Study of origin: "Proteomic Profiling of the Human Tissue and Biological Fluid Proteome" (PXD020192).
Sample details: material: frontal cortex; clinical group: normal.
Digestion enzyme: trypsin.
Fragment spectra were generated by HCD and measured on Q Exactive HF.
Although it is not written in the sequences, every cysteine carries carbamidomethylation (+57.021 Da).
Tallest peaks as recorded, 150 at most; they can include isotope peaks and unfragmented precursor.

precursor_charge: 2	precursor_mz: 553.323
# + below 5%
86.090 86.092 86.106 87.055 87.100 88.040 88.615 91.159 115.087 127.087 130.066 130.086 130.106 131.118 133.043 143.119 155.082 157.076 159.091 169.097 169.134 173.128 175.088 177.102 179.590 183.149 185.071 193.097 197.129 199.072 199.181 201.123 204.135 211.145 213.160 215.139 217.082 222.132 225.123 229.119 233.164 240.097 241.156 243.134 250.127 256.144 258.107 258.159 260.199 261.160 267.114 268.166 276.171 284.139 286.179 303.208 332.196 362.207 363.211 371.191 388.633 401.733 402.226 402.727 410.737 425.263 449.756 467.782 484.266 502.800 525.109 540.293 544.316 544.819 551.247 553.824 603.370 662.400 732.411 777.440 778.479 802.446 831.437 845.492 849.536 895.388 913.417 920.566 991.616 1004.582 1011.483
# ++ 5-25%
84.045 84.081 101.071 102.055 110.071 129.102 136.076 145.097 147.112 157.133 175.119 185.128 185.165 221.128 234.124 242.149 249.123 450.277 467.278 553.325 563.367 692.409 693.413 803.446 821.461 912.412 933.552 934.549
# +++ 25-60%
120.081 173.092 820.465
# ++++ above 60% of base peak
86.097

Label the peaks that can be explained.
y1 175.12, y3 450.28, y4 563.37, y5 692.41, y6 820.47, y6++ 410.74, y7 933.55, y7++ 467.28, y8 1004.58, y8++ 502.80, b2 173.09, b3 286.18, y6-NH3 803.45, y6-H2O++ 401.73, y6-NH3++ 402.23, b2-H2O 155.08, b3-H2O 268.17, a2 145.10, precursor-H2O++ 544.32, precursor++ 553.33, int. AI-CO 157.13, int. AI 185.13, int. EL-CO 215.14, int. EL-H2O 225.12, int. LF-CO 233.16, int. QE-H2O 240.10, int. IQ 242.15, int. EL 243.13, int. QE 258.11, int. LF 261.16, int. FK 276.17, int. IQE 371.19, imm E-H2O 84.05, imm K-NH3 84.08, imm L/I 86.10, imm Q 101.07, imm E 102.06, imm F 120.08, imm L/I isotope 87.10, y6-NH3++ isotope 402.73, y7++ isotope 467.78, precursor-H2O++ isotope 544.82, precursor++ isotope 553.82, y5 isotope 693.41, y6 isotope 821.46, y7 isotope 934.55

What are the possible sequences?
TAIQELFKR
Match confidence: very high, 99%

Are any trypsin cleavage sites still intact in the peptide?
Missed after K8; count 1.

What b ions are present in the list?
b2 and b3.